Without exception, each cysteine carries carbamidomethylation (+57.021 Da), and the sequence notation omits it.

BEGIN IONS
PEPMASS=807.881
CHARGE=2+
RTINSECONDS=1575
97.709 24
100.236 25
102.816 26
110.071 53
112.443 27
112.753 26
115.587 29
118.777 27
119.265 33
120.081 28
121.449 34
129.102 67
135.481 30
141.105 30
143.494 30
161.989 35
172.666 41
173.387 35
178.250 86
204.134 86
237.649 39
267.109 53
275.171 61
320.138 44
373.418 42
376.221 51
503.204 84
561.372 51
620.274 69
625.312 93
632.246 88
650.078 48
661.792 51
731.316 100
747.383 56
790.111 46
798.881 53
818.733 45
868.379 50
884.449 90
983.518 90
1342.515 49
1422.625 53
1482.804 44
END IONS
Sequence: FW(+31.99)HEVHIEETAGK (prob. 90%)
Share of listed intensity explained: 55%
Bonds covered: 8 of 12
Residues whose order the peaks leave open: F1-W2, I7-E9, G12-K13
What each peak is: {"immonium H": 110.071, "immonium F": 120.081, "y1-H2O": 129.102, "y2": 204.134, "int. HE": 267.109, "y3": 275.171, "y4": 376.221, "b3": 503.204, "b9++": 620.274, "y11++": 625.312, "b4": 632.246, "b10-H2O++": 661.792, "b5": 731.316, "y7": 747.383, "precursor-H2O++": 798.881, "b6": 868.379, "y8": 884.449, "y9": 983.518}

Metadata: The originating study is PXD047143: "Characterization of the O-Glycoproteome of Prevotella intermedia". Sample organism: Prevotella intermedia ATCC 25611 = DSM 20706. The proteins were cleaved with trypsin. The instrument in this experiment was Orbitrap Fusion Lumos.